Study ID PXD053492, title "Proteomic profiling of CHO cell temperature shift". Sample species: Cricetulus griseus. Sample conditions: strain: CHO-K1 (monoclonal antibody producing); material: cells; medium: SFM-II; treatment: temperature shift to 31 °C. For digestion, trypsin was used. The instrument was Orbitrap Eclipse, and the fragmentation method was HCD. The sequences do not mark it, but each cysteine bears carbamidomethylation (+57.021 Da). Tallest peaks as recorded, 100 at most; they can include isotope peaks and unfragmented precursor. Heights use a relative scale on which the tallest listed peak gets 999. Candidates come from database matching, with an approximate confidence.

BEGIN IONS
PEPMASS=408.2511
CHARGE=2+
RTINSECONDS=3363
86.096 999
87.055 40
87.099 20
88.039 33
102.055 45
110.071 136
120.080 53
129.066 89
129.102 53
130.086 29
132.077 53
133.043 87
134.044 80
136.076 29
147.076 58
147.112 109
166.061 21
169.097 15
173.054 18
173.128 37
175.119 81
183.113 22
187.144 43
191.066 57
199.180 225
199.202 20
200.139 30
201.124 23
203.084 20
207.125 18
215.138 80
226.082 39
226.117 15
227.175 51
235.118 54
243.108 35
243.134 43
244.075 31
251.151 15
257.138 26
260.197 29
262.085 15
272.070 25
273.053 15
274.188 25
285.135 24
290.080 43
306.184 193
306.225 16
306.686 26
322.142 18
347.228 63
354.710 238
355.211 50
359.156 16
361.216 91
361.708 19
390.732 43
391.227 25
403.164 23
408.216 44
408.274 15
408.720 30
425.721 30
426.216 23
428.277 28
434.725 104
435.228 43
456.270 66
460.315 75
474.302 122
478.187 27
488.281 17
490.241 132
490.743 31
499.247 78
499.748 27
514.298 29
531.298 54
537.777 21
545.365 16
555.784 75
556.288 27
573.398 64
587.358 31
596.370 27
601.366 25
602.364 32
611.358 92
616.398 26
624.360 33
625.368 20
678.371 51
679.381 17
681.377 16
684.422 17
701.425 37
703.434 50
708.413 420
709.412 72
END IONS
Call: NQLLSLK 98%
Mods: none | Calculated monoisotopic mass: 814.4913 Da | Intensity explained: 26% | Bonds covered: 5 of 6 | Observed mass: 814.488 Da
Assigned peaks:
147.112,y1
260.197,y2
347.228,y3
460.315,y4
573.398,y5
243.108,b2
129.102,y1-18
130.086,y1-17
684.422,y6-17
226.082,b2-17
87.055,a1
86.096,imm L/I
87.099,imm L/I 13C
Likely co-fragmented peptide: LLECPHLSVR [z=3] - y1 175.119, b2 227.175, y2 274.188, y3 361.216, y4 474.302, y5 611.358, y6 708.413